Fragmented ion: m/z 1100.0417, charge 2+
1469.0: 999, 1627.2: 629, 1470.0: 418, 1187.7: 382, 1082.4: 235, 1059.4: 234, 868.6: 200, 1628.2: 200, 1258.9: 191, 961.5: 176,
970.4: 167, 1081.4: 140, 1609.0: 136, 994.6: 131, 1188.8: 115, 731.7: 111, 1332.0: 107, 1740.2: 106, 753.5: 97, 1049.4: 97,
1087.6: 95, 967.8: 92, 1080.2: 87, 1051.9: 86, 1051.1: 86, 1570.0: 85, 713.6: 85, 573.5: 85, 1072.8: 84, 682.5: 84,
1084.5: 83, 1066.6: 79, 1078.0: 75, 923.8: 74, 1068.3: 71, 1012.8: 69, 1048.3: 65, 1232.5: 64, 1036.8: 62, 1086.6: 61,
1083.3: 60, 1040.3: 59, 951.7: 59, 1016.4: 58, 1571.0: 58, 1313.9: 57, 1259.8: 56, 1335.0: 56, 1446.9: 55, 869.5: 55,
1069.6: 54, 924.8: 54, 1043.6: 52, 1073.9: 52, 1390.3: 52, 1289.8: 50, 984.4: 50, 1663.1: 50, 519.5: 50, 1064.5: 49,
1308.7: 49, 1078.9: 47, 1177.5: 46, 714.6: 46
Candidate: LM[Oxidation]QAIGTPLAGYVDAYNETR (0.99)
Monoisotopic mass: 2198.0678 Da
Explained intensity: 65%
Backbone bonds with an ion: 12 of 19
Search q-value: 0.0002
Peak labels: 519.5 = y4, 573.5 = b5, 682.5 = y5, 713.6 = b7-H2O, 731.7 = b7, 753.5 = y6, 868.6 = y7, 869.5 = y7 iso1, 923.8 = b9-H2O, 967.8 = y8, 970.4 = y18++, 994.6 = b10-H2O, 1012.8 = b10, 1051.9 = b11-H2O, 1187.7 = y10, 1188.8 = y10 iso1, 1258.9 = y11, 1259.8 = y11 iso1, 1313.9 = b13-H2O, 1332.0 = b13, 1446.9 = b14, 1469.0 = y13, 1470.0 = y13 iso1, 1570.0 = y14, 1571.0 = y14 iso1, 1609.0 = y15-H2O, 1627.2 = y15, 1628.2 = y15 iso1, 1663.1 = b16-H2O, 1740.2 = y16

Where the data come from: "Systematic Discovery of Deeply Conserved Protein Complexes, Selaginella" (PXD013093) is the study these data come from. Sample organism: Selaginella moellendorffii. The sample: run type: fraction series; material: green tissue; extract: native protein extract, size exclusion chromatography; fraction: SEC fraction 12. The enzyme used for digestion was trypsin. The data come from Orbitrap Fusion Lumos. Fragment masses are of low resolution, good to about 0.5 m/z.